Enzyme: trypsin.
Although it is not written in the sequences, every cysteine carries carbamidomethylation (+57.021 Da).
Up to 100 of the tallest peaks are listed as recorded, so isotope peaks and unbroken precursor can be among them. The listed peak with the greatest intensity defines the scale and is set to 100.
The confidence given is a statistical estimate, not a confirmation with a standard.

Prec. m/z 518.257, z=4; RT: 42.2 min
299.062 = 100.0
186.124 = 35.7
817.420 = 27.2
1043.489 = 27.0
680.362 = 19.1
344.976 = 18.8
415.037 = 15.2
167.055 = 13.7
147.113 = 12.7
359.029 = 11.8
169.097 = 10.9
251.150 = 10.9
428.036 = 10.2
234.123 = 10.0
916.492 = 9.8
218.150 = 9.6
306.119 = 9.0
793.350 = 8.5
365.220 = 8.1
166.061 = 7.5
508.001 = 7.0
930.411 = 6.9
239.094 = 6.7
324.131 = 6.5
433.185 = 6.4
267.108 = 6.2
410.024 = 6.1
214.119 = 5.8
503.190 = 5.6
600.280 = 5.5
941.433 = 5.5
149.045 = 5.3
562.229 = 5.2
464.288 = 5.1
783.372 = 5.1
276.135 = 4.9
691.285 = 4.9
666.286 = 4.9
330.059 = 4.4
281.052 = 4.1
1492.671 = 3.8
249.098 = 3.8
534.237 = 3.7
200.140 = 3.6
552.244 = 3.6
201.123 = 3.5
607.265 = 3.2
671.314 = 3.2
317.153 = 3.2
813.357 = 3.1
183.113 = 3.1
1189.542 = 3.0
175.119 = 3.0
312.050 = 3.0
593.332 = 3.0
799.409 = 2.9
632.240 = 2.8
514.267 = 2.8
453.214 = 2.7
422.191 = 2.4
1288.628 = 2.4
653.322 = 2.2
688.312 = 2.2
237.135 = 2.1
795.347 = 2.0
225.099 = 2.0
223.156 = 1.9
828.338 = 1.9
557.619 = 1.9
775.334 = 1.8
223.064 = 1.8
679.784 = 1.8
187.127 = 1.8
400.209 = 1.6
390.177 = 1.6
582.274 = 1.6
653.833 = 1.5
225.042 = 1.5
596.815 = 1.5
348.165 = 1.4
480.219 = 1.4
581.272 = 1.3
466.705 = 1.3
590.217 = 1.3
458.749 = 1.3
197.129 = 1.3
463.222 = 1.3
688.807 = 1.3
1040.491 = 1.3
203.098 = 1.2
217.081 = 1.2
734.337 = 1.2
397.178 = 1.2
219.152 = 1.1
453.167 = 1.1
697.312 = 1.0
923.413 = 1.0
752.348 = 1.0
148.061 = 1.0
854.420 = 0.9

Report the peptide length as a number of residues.
18 residues long.

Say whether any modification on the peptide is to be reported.
Nope.

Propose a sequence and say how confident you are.
NVGEHEVNFQVHSEVFAK
Confidence in the match: high
Runners-up: n/a

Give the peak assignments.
{"186.124": "a2", "817.420": "y7", "680.362": "y6", "147.113": "y1", "916.492": "y8", "218.150": "y2", "306.119": "int. GEH-H2O", "365.220": "y3", "324.131": "int. GEH", "214.119": "b2", "464.288": "y4", "666.286": "b6", "200.140": "y2-H2O", "201.123": "y2-NH3", "183.113": "y3++", "593.332": "y5", "799.409": "y7-H2O", "514.267": "y9-NH3++", "453.214": "int. VHSE", "1288.628": "y11-NH3", "795.347": "b14-NH3++", "557.619": "y14+++", "187.127": "a2 isotope", "400.209": "y7-H2O++", "390.177": "int. NFQ", "480.219": "int. HEVN", "458.749": "y8++", "463.222": "int. SEVF", "219.152": "y2 isotope"}

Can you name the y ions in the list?
y1, y2, y3, y4, y5, y6, y7, y8 and y14.

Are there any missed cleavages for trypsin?
No, none.

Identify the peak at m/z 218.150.
The peak at m/z 218.150 is y2: the last 2 residues (AK), charge 1+.